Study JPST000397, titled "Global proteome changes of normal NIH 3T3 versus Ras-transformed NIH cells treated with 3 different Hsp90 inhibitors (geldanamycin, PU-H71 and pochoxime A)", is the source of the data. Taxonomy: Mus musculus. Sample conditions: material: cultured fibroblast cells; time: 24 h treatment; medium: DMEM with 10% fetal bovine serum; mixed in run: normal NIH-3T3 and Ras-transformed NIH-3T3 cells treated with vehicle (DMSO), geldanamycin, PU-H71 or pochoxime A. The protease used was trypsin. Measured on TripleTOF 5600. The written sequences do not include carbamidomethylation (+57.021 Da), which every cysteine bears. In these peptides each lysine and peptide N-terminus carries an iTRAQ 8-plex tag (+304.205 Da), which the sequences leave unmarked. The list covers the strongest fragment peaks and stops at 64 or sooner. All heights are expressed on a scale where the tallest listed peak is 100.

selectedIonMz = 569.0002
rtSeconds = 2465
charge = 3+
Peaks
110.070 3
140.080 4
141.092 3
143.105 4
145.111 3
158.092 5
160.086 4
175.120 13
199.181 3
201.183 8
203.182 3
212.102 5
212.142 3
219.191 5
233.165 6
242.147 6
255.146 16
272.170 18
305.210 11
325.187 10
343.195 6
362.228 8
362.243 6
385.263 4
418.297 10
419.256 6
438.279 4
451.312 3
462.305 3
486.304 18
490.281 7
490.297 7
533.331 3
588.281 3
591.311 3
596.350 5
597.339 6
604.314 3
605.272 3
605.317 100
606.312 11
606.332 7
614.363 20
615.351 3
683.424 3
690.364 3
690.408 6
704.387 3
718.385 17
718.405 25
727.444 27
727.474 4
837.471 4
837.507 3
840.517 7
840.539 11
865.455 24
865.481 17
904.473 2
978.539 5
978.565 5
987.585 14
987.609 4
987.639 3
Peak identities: 158.092 = y1-NH3; 175.120 = y1; 255.146 = y2-NH3; 272.170 = y2; 362.228 = b1; 385.263 = y3; 462.305 = a2; 486.304 = y4; 490.297 = b2; 596.350 = y5-H2O; 597.339 = y5-NH3; 605.317 = b3; 614.363 = y5; 690.408 = a4; 718.405 = b4; 727.444 = y6; 840.539 = y7; 865.481 = b5; 978.565 = b6; 987.609 = y8
Match: GQDIFIIQTIPR
Estimated probability: 99%
Modified residues: only the fixed ones
Precursor error: -5.2 ppm
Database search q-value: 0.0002
Protein match: Phosphoribosyl pyrophosphate synthase-associated protein 1 (Prpsap1, Q9D0M1)
Position in protein: 57-68
Measured neutral mass: 1703.979 Da